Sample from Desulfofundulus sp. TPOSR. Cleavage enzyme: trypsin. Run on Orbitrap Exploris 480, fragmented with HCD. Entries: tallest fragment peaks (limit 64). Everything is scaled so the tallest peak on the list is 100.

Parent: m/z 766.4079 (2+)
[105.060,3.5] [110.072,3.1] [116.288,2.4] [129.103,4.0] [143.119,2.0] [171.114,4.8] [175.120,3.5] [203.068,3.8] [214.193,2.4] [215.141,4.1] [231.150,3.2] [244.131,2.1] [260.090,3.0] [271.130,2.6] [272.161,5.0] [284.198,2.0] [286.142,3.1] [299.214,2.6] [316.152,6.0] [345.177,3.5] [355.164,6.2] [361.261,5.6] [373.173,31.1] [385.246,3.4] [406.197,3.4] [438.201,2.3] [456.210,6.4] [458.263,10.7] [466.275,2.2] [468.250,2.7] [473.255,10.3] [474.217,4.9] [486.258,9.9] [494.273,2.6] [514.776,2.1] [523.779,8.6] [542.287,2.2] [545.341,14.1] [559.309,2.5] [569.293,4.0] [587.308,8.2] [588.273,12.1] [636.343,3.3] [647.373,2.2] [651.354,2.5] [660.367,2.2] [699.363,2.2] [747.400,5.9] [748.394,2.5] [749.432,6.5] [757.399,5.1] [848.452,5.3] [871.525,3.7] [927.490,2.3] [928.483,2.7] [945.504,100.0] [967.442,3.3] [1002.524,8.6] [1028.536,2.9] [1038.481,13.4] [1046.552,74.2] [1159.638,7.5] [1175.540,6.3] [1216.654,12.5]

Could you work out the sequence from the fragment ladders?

The neutral mass calculated from the precursor m/z 766.4079 and charge 2+ is 1530.801 Da.

The y-ion series, read from the C-terminus, with a start of 19.018 (water plus a proton):
y1 175.120: +156.102 = R
y? 545.341: +370.221 = an unassigned stretch
y? 660.367: +115.026 = D
y? 747.400: +87.033 = S
y? 848.452: +101.052 = T
y? 945.504: +97.052 = P
y? 1046.552: +101.048 = T
y? 1159.638: +113.086 = L/I
y? 1216.654: +57.016 = G
Between the last y ion and the whole peptide (MH+): 315.15 = an unassigned stretch

b ladder (N-terminus first), start = proton (1.007):
b2 203.068: +202.061 = tentatively A + M, or C + V, or D + S, order unknown
b3 316.152: +113.084 = L/I
b4 373.173: +57.021 = G
b5 486.258: +113.085 = L/I
b6 587.308: +101.050 = T

The steps fix [202.061 Da]LGLTPTSD[370.221 Da]R, where a mass stands for residues that they leave open. L = Leu or Ile.

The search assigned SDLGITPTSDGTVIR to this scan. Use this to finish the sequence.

The gap of 202.061 is SD, calculated 202.059.
The gap of 370.221 is GTVI, calculated 370.222.
Peptide mass: 1530.789 Da (calculated).

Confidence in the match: 0.99
Fragment assignments: 143.119 int(LG-CO), 171.114 int(LG), 175.120 y1, 203.068 b2, 215.141 int(IT), 260.090 int(SDG), 272.161 int(GIT), 284.198 int(LGI), 286.142 int(DLG), 316.152 b3, 345.177 a4, 355.164 b4-H2O, 373.173 b4, 385.246 int(LGIT), 458.263 a5, 468.250 b5-H2O, 473.255 y9++, 486.258 b5, 514.776 y10-H2O++, 523.779 y10++, 545.341 y5, 559.309 a6, 569.293 b6-H2O, 587.308 b6, 660.367 y6, 747.400 y7, 757.399 p-H2O++, 848.452 y8, 927.490 y9-H2O, 928.483 y9-NH3, 945.504 y9, 1028.536 y10-H2O, 1046.552 y10, 1159.638 y11, 1216.654 y12